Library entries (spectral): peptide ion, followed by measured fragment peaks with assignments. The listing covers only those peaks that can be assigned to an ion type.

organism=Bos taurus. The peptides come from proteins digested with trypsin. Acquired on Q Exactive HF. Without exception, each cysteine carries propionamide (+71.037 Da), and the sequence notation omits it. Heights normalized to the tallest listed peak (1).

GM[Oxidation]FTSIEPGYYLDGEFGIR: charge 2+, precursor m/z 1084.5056
175.1193 / 0.065 [y1]
205.0647 / 0.108 [b2]
215.1394 / 0.031 [internal IE-CO]
243.1335 / 0.144 [internal IE]
249.1225 / 0.047 [internal FT]
288.1337 / 0.032 [b3-CH4SO]
345.2234 / 0.033 [y3]
352.1300 / 0.048 [b3]
453.1824 / 0.052 [b4]
492.2936 / 0.068 [y4]
635.2849 / 0.053 [b6-H2O]
678.3563 / 0.230 [y6]
693.8363 / 0.044 [y12(2+)]
718.3447 / 0.055 [b7-CH4SO]
793.3832 / 0.059 [y7]
906.4523 / 0.032 [y8]
1069.5303 / 0.080 [y9]
1289.6055 / 0.055 [y11]
1368.6511 / 0.039 [y12-H2O]
1386.6699 / 1.000 [y12]
1497.6842 / 0.084 [y13-H2O]
1515.7186 / 0.272 [y13]
1628.7894 / 0.091 [y14]
1715.8242 / 0.100 [y15]
Chance of being right: 0.99